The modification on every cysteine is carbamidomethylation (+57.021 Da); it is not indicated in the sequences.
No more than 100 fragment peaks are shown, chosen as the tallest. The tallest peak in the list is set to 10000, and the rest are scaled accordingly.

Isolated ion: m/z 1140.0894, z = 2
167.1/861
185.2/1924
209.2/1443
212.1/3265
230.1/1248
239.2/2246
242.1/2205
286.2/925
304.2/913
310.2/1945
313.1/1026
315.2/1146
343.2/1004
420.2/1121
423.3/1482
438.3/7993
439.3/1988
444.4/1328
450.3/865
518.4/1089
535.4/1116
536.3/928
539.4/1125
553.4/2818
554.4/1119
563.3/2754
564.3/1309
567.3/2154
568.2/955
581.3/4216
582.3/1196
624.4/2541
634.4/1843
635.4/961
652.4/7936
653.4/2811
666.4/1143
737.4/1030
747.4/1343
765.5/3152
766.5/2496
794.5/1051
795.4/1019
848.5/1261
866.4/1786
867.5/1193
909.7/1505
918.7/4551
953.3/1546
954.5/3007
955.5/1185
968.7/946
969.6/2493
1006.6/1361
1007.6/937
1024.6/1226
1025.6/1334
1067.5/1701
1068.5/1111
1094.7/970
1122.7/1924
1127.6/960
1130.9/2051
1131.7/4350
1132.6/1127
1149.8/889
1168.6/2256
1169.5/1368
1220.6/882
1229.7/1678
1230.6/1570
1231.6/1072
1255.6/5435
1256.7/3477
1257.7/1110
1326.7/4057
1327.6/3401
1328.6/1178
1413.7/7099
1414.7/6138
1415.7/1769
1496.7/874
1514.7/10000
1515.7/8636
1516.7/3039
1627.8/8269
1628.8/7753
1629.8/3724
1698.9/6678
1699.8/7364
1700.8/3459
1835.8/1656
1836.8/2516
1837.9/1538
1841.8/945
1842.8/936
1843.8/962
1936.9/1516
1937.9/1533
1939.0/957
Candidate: GTAITHALTSASTLCQVEPVGR[+10.0083]
Probability: 99%
PTMs: a heavy SILAC label on R22 | Molecular formula: C89[13C]6H161N25[15N]4O33S | Theoretical neutral mass: 2278.1615 Da | Error: +1.2 ppm | Bonds covered: 18 of 21 | Taxon: Homo sapiens
Annotated peaks: 1514.7 -> y14; 1515.7 -> y14 iso1; 1627.8 -> y15; 438.3 -> y4; 652.4 -> b7; 1628.8 -> y15 iso1; 1699.8 -> y16 iso1; 1413.7 -> y13; 1698.9 -> y16; 1414.7 -> y13 iso1; 1255.6 -> y11; 918.7 -> y17^2; 581.3 -> b6; 1326.7 -> y12; 1256.7 -> y11 iso1; 1327.6 -> y12 iso1; 212.1 -> b3-18; 765.5 -> b8; 954.5 -> y8; 553.4 -> a6; 653.4 -> b7 iso1; 563.3 -> b6-18; 624.4 -> a7; 1168.6 -> y10; 242.1 -> y2; 567.3 -> y5; 439.3 -> y4 iso1; 185.2 -> y1; 634.4 -> b7-18; 866.4 -> b9; 1067.5 -> y9; 1835.8 -> y17; 1937.9 -> y18 iso1; 1936.9 -> y18; 1169.5 -> y10 iso1; 1006.6 -> b11-18; 747.4 -> b8-18; 1025.6 -> y19^2; 444.4 -> b5; 564.3 -> b6-18 iso1; 848.5 -> b9-18; 230.1 -> b3; 1024.6 -> b11; 582.3 -> b6 iso1; 867.5 -> b9 iso1; 955.5 -> y8 iso1; 315.2 -> a4; 666.4 -> y6; 420.2 -> y4-18; 1068.5 -> y9 iso1; 794.5 -> y7; 737.4 -> a8; 343.2 -> b4; 635.4 -> b7-18 iso1; 568.2 -> y5 iso1; 1841.8 -> b18; 1007.6 -> b11-18 iso1; 1842.8 -> b18 iso1; 167.1 -> y1-18

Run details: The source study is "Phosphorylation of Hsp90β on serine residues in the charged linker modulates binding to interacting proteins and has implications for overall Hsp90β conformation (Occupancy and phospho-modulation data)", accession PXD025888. Source organism: Homo sapiens. Acquisition instrument: Orbitrap Fusion. Low-resolution MS/MS; allow 0.5 m/z on fragment masses.